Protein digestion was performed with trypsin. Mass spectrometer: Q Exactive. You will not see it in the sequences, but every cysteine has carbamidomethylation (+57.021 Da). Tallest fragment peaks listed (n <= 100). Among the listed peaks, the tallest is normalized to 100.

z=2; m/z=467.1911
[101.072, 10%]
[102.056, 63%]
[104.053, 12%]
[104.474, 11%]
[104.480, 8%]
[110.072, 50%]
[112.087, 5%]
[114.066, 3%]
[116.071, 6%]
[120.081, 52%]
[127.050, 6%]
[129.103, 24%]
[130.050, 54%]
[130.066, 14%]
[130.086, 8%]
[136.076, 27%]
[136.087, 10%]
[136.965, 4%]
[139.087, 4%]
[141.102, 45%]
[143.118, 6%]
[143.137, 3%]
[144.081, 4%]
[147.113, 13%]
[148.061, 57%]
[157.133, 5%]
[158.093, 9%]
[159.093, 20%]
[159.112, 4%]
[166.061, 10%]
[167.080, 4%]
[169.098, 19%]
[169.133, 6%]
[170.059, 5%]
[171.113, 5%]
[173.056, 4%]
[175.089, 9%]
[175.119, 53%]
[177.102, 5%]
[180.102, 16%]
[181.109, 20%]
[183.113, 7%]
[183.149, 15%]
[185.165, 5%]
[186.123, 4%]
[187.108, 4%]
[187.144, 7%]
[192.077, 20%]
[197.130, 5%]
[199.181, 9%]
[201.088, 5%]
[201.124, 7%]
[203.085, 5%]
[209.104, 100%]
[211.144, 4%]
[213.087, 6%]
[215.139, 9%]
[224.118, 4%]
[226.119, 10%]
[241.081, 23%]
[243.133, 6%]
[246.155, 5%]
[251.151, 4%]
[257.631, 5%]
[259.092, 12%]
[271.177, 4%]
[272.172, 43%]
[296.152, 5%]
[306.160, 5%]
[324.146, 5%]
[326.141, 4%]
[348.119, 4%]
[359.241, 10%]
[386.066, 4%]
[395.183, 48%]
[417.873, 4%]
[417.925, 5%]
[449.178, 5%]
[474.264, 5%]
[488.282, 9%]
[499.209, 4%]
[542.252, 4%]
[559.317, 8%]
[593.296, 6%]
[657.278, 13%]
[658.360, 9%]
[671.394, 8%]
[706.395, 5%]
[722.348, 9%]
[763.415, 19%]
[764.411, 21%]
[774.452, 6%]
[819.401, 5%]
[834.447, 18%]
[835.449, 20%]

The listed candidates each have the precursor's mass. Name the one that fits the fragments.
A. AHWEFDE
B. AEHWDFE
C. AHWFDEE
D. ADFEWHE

C. Per candidate, the matched b and y ions number 3 for A, 2 for B, 5 for C and 1 for D.

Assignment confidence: 0.95
Peak annotations: 209.104 b2 | 102.056 imm. E | 148.061 y1 | 130.050 y1-H2O | 120.081 imm. F | 110.072 imm. H | 395.183 b3 | 159.093 imm. W | 181.109 a2 | 657.278 b5 | 259.092 y2-H2O | 542.252 b4